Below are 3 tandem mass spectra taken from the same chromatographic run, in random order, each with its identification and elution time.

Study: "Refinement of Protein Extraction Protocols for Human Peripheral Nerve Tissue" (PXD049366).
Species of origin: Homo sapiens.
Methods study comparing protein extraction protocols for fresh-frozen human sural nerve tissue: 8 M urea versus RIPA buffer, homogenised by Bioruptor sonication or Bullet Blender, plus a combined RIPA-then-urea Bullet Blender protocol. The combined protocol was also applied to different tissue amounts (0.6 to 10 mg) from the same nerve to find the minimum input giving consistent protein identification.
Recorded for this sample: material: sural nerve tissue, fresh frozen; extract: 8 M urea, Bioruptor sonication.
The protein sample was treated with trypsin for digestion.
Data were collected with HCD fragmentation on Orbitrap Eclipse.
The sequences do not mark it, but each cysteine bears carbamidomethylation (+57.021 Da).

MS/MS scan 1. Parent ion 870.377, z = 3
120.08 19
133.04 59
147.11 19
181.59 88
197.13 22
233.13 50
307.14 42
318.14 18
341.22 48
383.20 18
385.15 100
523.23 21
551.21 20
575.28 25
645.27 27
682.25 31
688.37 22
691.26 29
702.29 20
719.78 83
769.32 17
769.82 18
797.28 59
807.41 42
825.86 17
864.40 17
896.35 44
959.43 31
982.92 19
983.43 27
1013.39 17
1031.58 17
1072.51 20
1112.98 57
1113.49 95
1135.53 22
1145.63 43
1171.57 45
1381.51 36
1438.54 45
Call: [Gln->pyro-Glu]-QICPYGSGIIVGPDDSAVDMDECK
Confidence: high
Fragment annotation: imm C(cam) (133.04), y1 (147.11), a2 (197.13), y2 (307.14), int(PYG) (318.14), b3 (385.15), y4 (551.21), int(PYGSGI) (575.28), b5 (645.27), y5 (682.25), y12(2+) (691.26), b6 (702.29), y13(2+) (719.78), y14(2+) (769.32), y14(2+) M+1 (769.82), y6 (797.28), y15(2+) (825.86), y7 (896.35), b9 (959.43), y19(2+) (982.92), y19(2+) M+1 (983.43), b10 (1072.51), y21(2+) (1112.98), y21(2+) M+1 (1113.49), b11 (1171.57), y12 (1381.51), y13 (1438.54)
Retention time: 117.7 min

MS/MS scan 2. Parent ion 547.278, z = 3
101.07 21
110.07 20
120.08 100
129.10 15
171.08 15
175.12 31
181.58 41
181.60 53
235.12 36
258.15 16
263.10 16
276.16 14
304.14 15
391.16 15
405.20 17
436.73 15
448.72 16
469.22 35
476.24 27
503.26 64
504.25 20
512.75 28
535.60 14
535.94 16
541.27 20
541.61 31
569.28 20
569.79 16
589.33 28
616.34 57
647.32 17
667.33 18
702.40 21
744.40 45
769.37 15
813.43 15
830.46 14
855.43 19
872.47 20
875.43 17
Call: HPSFPTTQQLNVDR
Confidence: high
Fragment annotation: imm Q (101.07), imm H (110.07), imm F (120.08), y1 (175.12), b2 (235.12), b3-H2O (304.14), y7(2+) (436.73), b8(2+) (448.72), b4 (469.22), y4 (503.26), b9(2+) (512.75), precursor-H2O(3+) (541.27), precursor-H2O(3+) M+1 (541.61), y5 (616.34), b6 (667.33), y6 (744.40), y7-NH3 (855.43), y7 (872.47)
Probable second peptide in the scan: FDQLLAEEK (2+, m/z 546.78): b2 (263.10), y2 (276.16), b3 (391.16), y3 (405.20), y4 (476.24), y6 (702.40), y7 (830.46)
Retention time: 54.0 min

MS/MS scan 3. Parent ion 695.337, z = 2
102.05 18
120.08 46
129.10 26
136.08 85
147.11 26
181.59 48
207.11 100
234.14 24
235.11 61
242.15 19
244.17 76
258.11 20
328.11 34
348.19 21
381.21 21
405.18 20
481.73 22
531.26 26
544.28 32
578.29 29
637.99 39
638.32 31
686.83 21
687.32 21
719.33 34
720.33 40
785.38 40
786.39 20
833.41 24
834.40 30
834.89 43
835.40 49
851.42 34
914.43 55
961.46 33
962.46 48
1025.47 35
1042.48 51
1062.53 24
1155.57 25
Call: AYIQEFQEFSK
Confidence: high
Fragment annotation: imm E (102.05), imm F (120.08), y1-H2O (129.10), imm Y (136.08), y1 (147.11), a2 (207.11), y2 (234.14), b2 (235.11), int(IQ) (242.15), int(QE) (258.11), b3 (348.19), y3 (381.21), int(QEF) (405.18), y9(2+) (578.29), y5 (638.32), precursor-NH3(2+) (686.83), precursor-NH3(2+) M+1 (687.32), y6 (785.38), y7 (914.43), y8-NH3 (1025.47), y8 (1042.48), y9 (1155.57)
Retention time: 77.8 min